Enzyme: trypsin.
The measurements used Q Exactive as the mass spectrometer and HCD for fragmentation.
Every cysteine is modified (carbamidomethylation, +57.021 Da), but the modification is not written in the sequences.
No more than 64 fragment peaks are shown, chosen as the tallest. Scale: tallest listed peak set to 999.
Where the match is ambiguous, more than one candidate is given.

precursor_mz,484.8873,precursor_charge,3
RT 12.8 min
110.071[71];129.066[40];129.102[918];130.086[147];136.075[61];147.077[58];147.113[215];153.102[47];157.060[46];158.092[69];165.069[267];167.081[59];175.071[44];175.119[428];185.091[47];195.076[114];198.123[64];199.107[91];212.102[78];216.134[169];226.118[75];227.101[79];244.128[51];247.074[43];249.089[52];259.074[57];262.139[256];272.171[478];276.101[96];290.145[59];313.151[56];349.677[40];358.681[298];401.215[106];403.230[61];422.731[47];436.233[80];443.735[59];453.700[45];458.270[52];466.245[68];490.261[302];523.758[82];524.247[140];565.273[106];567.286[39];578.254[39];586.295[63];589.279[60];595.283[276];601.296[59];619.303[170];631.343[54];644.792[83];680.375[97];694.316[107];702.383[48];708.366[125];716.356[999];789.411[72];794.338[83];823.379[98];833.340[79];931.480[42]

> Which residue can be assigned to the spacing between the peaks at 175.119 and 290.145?
The residue mass of aspartate (D) is 115.027, which matches the gap of 115.026.

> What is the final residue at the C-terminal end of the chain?
Arginine, written R.

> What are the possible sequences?
M[+15.9949]QMDSKPESLDR, probability 0.99

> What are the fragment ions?
158.092 y1-17, 175.119 y1, 212.102 b2-64, 259.074 b2-17, 276.101 b2, 290.145 y2, 349.677 y6-18^2+, 358.681 y6^2+, 403.230 y3, 422.731 y7^2+, 466.245 y8^2+, 490.261 y4, 523.758 y9^2+, 589.279 y10^2+, 601.296 y5-18, 619.303 y5, 644.792 y11-17^2+, 716.356 y6, 931.480 y8

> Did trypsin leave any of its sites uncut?
No, none.

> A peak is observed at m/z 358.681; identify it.
The annotation at m/z 358.681 is y6^2+, which stands for the last 6 residues (PESLDR), charge 2+.

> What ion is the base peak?
That's y6 at m/z 716.356, in other words the last 6 residues (PESLDR), charge 1+.

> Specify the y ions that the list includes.
y1, y2, y3, y4, y5, y6, y7, y8, y9 and y10.